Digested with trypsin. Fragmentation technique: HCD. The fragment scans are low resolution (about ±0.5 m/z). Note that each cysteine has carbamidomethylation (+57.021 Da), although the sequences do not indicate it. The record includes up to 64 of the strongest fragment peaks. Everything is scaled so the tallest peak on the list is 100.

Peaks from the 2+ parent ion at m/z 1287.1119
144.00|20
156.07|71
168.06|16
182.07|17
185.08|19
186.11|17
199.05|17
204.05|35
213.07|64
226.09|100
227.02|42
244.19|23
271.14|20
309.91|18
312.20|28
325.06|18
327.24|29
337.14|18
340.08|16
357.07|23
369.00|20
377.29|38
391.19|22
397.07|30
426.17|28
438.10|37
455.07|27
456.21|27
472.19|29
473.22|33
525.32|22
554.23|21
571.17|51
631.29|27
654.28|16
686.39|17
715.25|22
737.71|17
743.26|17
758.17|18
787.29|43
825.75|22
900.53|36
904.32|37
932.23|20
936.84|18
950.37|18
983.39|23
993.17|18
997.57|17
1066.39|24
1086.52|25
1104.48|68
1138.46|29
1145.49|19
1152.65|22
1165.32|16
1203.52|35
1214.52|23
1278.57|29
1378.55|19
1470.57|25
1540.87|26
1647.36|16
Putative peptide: KDPEGLFLQDNIVAEFSVDENGH
Estimated confidence: 99%
Formula: C113H169N29O40; Share of listed intensity explained: 37%; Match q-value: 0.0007; Observed mass: 2572.209 Da; Peptide ends: one end was not made by the enzyme; Residues the ladder does not order: K1-D2, P3-F7, Q9-I12, F16-V18
Fragment assignments:
144.00|20 [none]
156.07|71 [y1]
168.06|16 [none]
182.07|17 [none]
185.08|19 [none]
186.11|17 [none]
199.05|17 [none]
204.05|35 [none]
213.07|64 [y2]
226.09|100 [b2-18]
227.02|42 [none]
244.19|23 [b2]
271.14|20 [none]
309.91|18 [none]
312.20|28 [none]
325.06|18 [none]
327.24|29 [y3]
337.14|18 [none]
340.08|16 [none]
357.07|23 [none]
369.00|20 [none]
377.29|38 [none]
391.19|22 [none]
397.07|30 [none]
426.17|28 [none]
438.10|37 [none]
455.07|27 [none]
456.21|27 [y4]
472.19|29 [none]
473.22|33 [none]
525.32|22 [none]
554.23|21 [y5-17]
571.17|51 [y5]
631.29|27 [none]
654.28|16 [none]
686.39|17 [none]
715.25|22 [none]
737.71|17 [none]
743.26|17 [none]
758.17|18 [none]
787.29|43 [b7]
825.75|22 [none]
900.53|36 [b8]
904.32|37 [y8]
932.23|20 [none]
936.84|18 [none]
950.37|18 [none]
983.39|23 [none]
993.17|18 [none]
997.57|17 [none]
1066.39|24 [none]
1086.52|25 [y10-18]
1104.48|68 [y10]
1138.46|29 [none]
1145.49|19 [none]
1152.65|22 [none]
1165.32|16 [none]
1203.52|35 [y11]
1214.52|23 [none]
1278.57|29 [none]
1378.55|19 [none]
1470.57|25 [none]
1540.87|26 [b14]
1647.36|16 [none]